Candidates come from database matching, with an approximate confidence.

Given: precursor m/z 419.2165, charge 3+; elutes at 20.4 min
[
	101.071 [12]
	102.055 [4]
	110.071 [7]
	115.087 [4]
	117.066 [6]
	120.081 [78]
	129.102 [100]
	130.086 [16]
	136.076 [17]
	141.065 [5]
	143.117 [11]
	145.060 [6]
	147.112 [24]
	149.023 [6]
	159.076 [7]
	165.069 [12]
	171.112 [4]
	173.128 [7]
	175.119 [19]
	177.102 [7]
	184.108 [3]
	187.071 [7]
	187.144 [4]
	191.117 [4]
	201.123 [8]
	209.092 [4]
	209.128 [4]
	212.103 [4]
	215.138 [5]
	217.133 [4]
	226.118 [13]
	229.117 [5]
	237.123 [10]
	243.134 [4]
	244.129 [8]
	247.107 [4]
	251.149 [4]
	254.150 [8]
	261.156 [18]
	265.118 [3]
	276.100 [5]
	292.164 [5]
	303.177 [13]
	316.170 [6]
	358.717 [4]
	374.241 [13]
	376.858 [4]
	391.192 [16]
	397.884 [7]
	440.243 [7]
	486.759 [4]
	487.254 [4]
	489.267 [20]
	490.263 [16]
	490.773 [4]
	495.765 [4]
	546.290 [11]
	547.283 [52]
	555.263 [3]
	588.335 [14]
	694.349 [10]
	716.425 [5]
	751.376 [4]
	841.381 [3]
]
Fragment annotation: 101.071 is immonium Q | 129.102 is y1-H2O | 130.086 is y1-NH3 | 136.076 is immonium Y | 147.112 is y1 | 212.103 is b2-CH4SO | 244.129 is y2-NH3 | 261.156 is y2 | 276.100 is b2 | 358.717 is y6 2+ | 374.241 is y3 | 397.884 is p-CH4SO 3+ | 440.243 is y7 2+ | 489.267 is y4 | 490.773 is y8 2+ | 546.290 is y9-NH3 2+ | 555.263 is b9 2+ | 588.335 is y5 | 716.425 is y6
Peptide: M[Oxidation]QTYKVDLNK
Match confidence: 99%
Theoretical neutral mass: 1254.6278 Da
Bonds covered: 8 of 9
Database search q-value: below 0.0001
Precursor neutral mass: 1254.628 Da
Order taken from the database: M1-Q2

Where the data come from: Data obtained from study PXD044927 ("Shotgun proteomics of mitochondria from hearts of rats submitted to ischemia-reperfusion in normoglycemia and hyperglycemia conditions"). Sampled organism(s): Rattus norvegicus. Recorded for this sample: material: cardiac mitochondria; treatment: ex vivo ischemia-reperfusion; medium: hyperglycemic Krebs-Henseleit buffer. Protease used: trypsin. Mass spectrometer used: Q Exactive HF.